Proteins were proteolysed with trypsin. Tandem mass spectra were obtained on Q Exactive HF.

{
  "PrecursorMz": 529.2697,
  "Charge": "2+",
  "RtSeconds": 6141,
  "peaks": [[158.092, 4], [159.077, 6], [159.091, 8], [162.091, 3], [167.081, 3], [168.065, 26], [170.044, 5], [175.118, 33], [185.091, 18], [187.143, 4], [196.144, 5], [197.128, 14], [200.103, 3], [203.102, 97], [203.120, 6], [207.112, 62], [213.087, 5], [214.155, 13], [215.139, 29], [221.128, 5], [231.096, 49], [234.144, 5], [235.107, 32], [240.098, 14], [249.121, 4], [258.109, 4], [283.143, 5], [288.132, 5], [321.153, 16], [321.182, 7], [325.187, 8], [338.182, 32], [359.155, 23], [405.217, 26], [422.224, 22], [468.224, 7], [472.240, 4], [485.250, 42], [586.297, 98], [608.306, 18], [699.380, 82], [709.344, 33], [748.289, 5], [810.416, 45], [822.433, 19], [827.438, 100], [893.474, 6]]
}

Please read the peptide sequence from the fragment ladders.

The precursor, m/z 529.2697 with charge state 2+, has neutral mass 1056.525 Da.

Reading from the C-terminal end, the y series starts at water plus a proton (19.018):
y1 175.118: +156.100 = R
y2 338.182: +163.064 = Y
y3 485.250: +147.068 = F
y4 586.297: +101.047 = T
y5 699.380: +113.083 = L/I
y6 827.438: +128.058 = Q
Gap between the last y ion and the whole peptide (MH+): 230.09 = a gap that fits E + T, or M + V (order open)

From a start of one proton (1.007), the b ions read from the N-terminal end:
b2 231.096: +230.089 = a gap that fits E + T (order open)
b3 359.155: +128.059 = Q
b4 472.240: +113.085 = L/I

The steps fix <230.089>QLTFYR, where a mass stands for residues that they leave open. I and L are not distinguished.

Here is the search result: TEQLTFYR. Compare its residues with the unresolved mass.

- TE: calculated 230.090, observed 230.089
Whole peptide: calculated 1056.524 Da, measured 1056.525.

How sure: very strong
Explained peaks:
* 158.092 = y1-NH3
* 175.118 = y1
* 187.143 = int LT-CO
* 197.128 = int LT-H2O
* 203.102 = a2
* 213.087 = b2-H2O
* 215.139 = int LT
* 221.128 = int TF-CO
* 231.096 = b2
* 240.098 = int EQ-H2O
* 249.121 = int TF
* 258.109 = int EQ
* 321.153 = y2-NH3
* 338.182 = y2
* 359.155 = b3
* 405.217 = y6-H2O++
* 468.224 = y3-NH3
* 472.240 = b4
* 485.250 = y3
* 586.297 = y4
* 699.380 = y5
* 810.416 = y6-NH3
* 827.438 = y6
Likely also present: YAITWTSSK/2 at m/z 528.77, with y2 234.144, b2 235.107, y4 422.224, y5 608.306, y7 822.433, y8 893.474